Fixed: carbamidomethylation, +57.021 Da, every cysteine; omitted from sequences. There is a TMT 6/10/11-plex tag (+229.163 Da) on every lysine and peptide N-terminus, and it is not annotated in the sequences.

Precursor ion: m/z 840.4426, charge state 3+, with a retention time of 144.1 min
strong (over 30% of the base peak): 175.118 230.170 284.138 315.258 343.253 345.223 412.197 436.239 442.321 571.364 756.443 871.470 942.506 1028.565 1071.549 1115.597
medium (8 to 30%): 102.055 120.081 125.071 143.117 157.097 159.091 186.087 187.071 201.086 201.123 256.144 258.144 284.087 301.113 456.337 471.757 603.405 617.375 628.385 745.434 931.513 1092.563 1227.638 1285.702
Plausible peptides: {"IVEGQDAEVGLSPWQVM(+15.99)LFR": "almost certain"}
Molecular formula: C111[13C]4H180N27[15N]O33S
Error: -1.3 ppm
Cleavages seen: 11 of 19
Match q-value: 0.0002
Taxon: Bos taurus
Precursor neutral mass: 2518.306 Da
Fragment assignments: imm. E at 102.055 | imm. F at 120.081 | VG internal at 157.097 | imm. W at 159.091 | y1+ at 175.118 | GQ internal at 186.087 | EG internal at 187.071 | AE internal at 201.086 | LS internal at 201.123 | tag ion at 230.170 | PW-CO internal at 256.144 | GLS internal at 258.144 | PW internal at 284.138 | GQD internal at 301.113 | a1+ at 315.258 | b1+ at 343.253 | PWQ internal at 412.197 | b2+ at 442.321 | b3+ at 571.364 | y5-CH4SO+ at 617.375 | b4+ at 628.385 | y6-CH4SO+ at 745.434 | b5+ at 756.443 | b6+ at 871.470 | y7-CH4SO+ at 931.513 | b7+ at 942.506 | y8-CH4SO+ at 1028.565 | b8+ at 1071.549 | y8+ at 1092.563 | y9-CH4SO+ at 1115.597 | b10+ at 1227.638 | y11-CH4SO+ at 1285.702

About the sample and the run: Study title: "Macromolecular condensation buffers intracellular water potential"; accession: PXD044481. Sample source (organism): Mus musculus. Conditions of this sample: material: primary lung fibroblasts; tmt channels: control, hypoosmotic, hyperosmotic, low temperature, high temperature (duplicates) mixed in one run. Peptides were produced with trypsin as the protease. Fragmentation: HCD; instrument: Q Exactive.